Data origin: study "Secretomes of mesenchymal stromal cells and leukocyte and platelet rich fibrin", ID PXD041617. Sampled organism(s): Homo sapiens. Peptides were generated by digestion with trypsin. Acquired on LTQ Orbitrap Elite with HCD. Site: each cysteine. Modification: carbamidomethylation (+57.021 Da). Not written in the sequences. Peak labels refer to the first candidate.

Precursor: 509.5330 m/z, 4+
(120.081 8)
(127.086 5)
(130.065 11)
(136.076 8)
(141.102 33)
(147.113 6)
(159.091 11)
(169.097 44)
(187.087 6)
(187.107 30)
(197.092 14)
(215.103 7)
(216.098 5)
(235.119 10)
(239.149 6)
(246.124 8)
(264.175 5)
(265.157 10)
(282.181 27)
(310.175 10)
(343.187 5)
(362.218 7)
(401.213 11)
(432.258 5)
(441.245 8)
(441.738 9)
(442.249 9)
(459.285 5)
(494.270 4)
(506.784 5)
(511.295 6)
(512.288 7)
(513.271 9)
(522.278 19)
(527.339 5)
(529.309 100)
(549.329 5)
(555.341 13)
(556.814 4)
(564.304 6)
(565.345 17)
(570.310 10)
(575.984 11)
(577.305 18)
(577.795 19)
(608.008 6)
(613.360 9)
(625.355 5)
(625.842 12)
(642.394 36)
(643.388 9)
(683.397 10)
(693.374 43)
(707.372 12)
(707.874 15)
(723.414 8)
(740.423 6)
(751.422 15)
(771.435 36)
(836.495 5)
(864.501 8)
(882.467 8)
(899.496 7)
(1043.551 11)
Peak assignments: 147.113 is y1 +K | 432.258 is y3 +RE | 529.309 is y4 +P | 265.157 is y4^2 | 642.394 is y5 +L | 771.435 is y6 +E | 899.496 is y7 +Q | 1043.551 is y9 +GS | 522.278 is y9^2 | 575.984 is y14^3 | 197.092 is b2 +D[-18.0106]V | 310.175 is b3 +L | 565.345 is b5 +VR | 751.422 is b6 +W | 864.501 is b7 +L | 511.295 is y4-H2O | 512.288 is y4-NH3 | 882.467 is y7-NH3 | 441.245 is y7-H2O^2 | 441.738 is y7-NH3^2 | 513.271 is y9-H2O^2 | 577.305 is y10-H2O^2 | 577.795 is y10-NH3^2 | 169.097 is a2 | 282.181 is a3 | 216.098 is int SQ | 343.187 is int RW | 555.341 is int LVRW | 159.091 is immonium W
Sequences that fit:
- D[-18.0106]VLVRWLQGSQELPREK [good, 85%]
- other [speculative, 15%]
PTMs: dehydration on D1 | Error: +0.9 ppm | Cleavages seen: 12 of 16 | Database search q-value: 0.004 | Measured neutral mass: 2034.103 Da | Residues whose order the peaks leave open: D1-V2, V4-R5, G9-S10, R15-E16